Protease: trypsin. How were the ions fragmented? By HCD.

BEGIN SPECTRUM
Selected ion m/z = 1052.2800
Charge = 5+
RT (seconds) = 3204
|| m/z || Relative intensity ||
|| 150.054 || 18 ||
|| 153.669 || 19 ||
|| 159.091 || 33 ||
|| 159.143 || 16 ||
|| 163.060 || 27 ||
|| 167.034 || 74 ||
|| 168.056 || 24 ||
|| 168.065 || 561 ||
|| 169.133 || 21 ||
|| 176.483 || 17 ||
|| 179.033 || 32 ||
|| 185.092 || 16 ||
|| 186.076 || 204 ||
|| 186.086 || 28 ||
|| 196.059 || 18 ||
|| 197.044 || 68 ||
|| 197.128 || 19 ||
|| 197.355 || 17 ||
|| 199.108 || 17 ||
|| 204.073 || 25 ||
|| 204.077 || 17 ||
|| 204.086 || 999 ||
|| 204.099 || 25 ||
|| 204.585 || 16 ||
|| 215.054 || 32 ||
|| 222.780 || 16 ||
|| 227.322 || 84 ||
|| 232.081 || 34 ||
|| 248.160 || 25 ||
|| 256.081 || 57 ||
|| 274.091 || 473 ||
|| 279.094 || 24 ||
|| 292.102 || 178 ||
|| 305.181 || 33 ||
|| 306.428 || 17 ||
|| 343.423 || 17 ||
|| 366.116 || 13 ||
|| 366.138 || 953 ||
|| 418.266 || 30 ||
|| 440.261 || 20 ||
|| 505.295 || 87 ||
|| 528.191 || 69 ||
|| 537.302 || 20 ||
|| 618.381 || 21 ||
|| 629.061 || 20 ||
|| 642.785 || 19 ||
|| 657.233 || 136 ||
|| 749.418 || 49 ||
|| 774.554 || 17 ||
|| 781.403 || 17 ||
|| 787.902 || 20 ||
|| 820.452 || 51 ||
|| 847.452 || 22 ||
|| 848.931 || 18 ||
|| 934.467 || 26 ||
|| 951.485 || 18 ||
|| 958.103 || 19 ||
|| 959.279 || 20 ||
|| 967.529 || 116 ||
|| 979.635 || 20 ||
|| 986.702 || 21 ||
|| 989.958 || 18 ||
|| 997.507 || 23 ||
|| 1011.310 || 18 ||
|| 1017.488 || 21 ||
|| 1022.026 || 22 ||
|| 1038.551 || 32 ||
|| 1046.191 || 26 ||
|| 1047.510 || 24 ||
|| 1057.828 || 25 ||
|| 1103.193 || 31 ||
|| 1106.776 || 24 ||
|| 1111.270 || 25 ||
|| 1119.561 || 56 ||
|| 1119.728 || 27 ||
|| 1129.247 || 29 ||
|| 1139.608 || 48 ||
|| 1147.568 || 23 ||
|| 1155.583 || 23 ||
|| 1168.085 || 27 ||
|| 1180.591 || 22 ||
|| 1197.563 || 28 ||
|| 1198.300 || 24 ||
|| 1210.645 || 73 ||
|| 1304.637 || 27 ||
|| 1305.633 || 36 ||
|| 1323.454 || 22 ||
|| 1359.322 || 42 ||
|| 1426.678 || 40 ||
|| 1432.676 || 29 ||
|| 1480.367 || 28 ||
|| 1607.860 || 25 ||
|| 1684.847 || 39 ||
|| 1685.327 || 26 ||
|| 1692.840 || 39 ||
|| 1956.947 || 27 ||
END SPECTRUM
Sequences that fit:
1. QLAHQSN(HexNAc4Hex6NeuAc1)STNIFFSPVSIATAFAMLSLGTK [90%]
Modified residues: an N-glycan of composition HexNAc4Hex6NeuAc1 on N7
Formula: C222H354N42O101S
Calculated monoisotopic mass: 5256.3576 Da
Error: +1.1 ppm
Explained intensity: 70%
Cleavages seen: 12 of 29
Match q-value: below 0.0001
Neutral mass: 5256.364 Da
Fragment matches: ox HexNAc (204.086), ox HexHexNAc (366.138), ox HexNAc-2H2O (168.065), ox NeuAc-H2O (274.091), ox HexNAc-H2O (186.076), ox NeuAc (292.102), ox HexHexNAcNeuAc (657.233), y9 (967.529), y5 (505.295), y12 (1210.645), ox Hex2HexNAc (528.191), y8 (820.452), y7 (749.418), y11 (1139.608), Y1++ (1692.840), y3 (305.181), y10 (1038.551), y4 (418.266), Y4+++ (1304.637), y2 (248.160), b19++ (1022.026), y17++ (847.452), int PV-CO (169.133), y6 (618.381), int PV (197.128), int SP (185.092)